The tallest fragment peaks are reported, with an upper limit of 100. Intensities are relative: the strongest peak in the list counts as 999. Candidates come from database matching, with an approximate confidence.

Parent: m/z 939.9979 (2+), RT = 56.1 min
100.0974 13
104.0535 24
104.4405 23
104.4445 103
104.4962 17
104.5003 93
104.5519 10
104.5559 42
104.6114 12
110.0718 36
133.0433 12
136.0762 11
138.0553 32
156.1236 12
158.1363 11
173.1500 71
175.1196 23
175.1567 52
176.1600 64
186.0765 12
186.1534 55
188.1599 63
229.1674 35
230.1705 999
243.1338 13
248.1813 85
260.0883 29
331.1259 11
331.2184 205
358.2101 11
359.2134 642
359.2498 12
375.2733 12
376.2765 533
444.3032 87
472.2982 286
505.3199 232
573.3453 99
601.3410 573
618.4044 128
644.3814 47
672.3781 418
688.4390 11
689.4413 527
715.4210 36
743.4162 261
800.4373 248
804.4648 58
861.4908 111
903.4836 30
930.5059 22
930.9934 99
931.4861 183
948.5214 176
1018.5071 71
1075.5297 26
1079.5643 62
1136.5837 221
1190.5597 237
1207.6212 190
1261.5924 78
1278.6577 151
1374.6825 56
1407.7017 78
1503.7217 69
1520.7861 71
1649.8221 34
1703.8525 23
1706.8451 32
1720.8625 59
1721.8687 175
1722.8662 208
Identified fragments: y1 (376.28), y2 (505.32), y3 (618.40), y4 (689.44), y5 (804.46), y6 (861.49), y7 (948.52), y8 (1079.56), y9 (1136.58), y10 (1207.62), y11 (1278.66), y12 (1407.70), y13 (1520.79), b1 (359.21), b2 (472.30), b3 (601.34), b4 (672.38), b5 (743.42), b6 (800.44), b7 (931.49), b8 (1018.51), b9 (1075.53), b10 (1190.56), b11 (1261.59), b12 (1374.68), b13 (1503.72), y1-NH3 (359.25), y7-H2O (930.51), a1 (331.22), a2 (444.30), a3 (573.35), a4 (644.38), a5 (715.42), a7 (903.48), precursor-H2O²⁺ (930.99), LE internal (243.13), SGD internal (260.09), SGDA internal (331.13), imm M (104.05), whole tag (230.17)
Peptide matches:
  [TMT6plex]-ELEAAGMSGDALEK[TMT6plex] (near certain, 99%)
Modified residues: a TMT 6/10/11-plex tag on the N-terminus and a TMT 6/10/11-plex tag on K14
Mass error: +0.1 ppm
Explained intensity: 84%
From protein: Glucose-6-phosphate isomerase (GPI, I3KPD3)
Taxon: Oreochromis niloticus
Observed mass: 1877.981 Da

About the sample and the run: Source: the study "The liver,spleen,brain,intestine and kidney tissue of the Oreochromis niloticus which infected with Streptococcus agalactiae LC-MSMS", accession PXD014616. The sample originates from Oreochromis niloticus niloticus. Sample details: fraction: 5. The peptides result from digestion with trypsin. How were the spectra acquired? On Q Exactive, using HCD.